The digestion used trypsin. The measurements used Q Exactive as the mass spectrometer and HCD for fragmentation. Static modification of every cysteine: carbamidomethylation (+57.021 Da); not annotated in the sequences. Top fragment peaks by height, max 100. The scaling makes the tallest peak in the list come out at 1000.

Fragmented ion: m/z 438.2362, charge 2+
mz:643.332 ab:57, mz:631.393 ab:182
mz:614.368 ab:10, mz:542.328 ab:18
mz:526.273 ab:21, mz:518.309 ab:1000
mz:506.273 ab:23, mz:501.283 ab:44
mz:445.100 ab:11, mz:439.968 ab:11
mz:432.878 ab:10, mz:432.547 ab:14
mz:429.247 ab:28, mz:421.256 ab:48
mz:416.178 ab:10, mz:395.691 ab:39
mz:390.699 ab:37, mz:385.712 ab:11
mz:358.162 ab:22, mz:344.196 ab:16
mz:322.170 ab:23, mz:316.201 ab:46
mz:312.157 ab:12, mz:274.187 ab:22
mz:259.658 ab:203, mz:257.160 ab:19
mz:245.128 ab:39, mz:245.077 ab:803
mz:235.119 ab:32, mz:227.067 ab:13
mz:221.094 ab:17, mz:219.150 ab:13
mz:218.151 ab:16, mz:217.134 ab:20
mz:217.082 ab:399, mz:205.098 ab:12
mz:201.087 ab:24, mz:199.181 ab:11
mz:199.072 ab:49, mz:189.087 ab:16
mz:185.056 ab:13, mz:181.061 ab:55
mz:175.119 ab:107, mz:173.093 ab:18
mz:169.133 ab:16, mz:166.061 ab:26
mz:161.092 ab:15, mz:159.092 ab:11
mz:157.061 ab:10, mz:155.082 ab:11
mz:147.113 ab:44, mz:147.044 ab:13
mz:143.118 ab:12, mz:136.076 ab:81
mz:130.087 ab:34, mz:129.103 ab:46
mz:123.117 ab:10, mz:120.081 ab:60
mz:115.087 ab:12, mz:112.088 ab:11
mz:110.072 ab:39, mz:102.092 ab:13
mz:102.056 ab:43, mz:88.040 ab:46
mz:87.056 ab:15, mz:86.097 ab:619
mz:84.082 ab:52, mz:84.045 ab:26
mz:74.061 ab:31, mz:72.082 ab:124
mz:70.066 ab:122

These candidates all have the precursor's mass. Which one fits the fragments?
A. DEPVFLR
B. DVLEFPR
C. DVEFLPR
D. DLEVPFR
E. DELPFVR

(E)

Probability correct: 0.99
Annotation: immonium P (70.066), immonium V (72.082), immonium E-18 (84.045), immonium L/I (86.097), a1 (88.040), immonium E (102.056), immonium R-17 (112.088), immonium F (120.081), y1 (175.119), a2 (217.082), internal PF-28 (217.134), b2-18 (227.067), b2 (245.077), internal PF (245.128), y2-17 (257.160), y4^2 (259.658), y2 (274.187), y5^2 (316.201), internal PFV (344.196), b3 (358.162), y3 (421.256), y4-17 (501.283), y4 (518.309), y5-17 (614.368), y5 (631.393)